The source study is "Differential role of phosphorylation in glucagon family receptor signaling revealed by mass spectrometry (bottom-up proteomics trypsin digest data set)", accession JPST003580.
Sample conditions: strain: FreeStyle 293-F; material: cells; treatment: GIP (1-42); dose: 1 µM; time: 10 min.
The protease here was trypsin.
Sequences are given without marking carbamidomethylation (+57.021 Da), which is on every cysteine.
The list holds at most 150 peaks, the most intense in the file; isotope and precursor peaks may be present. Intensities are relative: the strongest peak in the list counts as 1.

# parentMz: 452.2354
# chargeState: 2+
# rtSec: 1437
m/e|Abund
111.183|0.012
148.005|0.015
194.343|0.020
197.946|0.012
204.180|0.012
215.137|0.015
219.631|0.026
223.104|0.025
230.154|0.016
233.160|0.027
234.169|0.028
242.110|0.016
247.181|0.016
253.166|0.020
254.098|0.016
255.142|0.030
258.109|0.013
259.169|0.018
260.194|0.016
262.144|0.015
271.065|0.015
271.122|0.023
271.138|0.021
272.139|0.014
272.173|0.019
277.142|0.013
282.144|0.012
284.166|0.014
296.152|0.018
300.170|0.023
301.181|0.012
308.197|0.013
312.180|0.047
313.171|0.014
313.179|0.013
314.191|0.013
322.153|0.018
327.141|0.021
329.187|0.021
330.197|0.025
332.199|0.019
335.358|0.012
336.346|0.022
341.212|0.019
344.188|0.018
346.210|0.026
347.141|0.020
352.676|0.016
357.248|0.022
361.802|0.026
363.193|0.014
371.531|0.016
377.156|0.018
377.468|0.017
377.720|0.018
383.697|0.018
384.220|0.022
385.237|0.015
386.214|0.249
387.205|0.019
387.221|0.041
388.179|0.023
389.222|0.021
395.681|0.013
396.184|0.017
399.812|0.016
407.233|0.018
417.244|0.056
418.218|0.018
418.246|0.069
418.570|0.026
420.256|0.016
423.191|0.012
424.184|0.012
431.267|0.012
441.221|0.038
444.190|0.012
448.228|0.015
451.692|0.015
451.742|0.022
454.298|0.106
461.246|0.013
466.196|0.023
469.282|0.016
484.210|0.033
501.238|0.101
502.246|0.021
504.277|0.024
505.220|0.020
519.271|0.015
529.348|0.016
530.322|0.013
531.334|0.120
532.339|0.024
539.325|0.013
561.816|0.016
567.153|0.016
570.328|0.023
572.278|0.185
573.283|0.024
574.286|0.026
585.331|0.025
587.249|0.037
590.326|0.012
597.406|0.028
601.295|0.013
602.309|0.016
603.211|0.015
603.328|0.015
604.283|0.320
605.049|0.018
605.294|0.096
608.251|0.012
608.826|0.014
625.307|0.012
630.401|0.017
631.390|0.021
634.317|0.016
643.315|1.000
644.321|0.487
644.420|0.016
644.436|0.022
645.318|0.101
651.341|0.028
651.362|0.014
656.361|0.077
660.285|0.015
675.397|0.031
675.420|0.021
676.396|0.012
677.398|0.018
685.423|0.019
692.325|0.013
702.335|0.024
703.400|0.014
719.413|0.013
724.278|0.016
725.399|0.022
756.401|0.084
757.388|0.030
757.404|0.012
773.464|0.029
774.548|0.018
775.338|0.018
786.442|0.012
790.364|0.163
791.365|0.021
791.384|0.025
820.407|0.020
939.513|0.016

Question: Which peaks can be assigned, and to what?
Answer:
  272.173 y2
  329.187 y3
  386.214 y4
  501.238 y5
  572.278 y6
  643.315 y7
  756.401 y8
  332.199 b3
  255.142 y2-NH3
  484.210 y5-NH3
  625.307 y7-H2O
  314.191 b3-H2O
  233.160 a2
  258.109 AAD internal
  387.221 y4 isotope
  502.246 y5 isotope
  573.283 y6 isotope
  644.321 y7 isotope
  645.318 y7 2nd isotope
  757.404 y8 isotope

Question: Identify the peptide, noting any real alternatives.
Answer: {"FIAADGGPR": "99%"}

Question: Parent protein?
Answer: Sarcoplasmic/endoplasmic reticulum calcium ATPase 2 (ATP2A2, P16615), residues 855 to 863.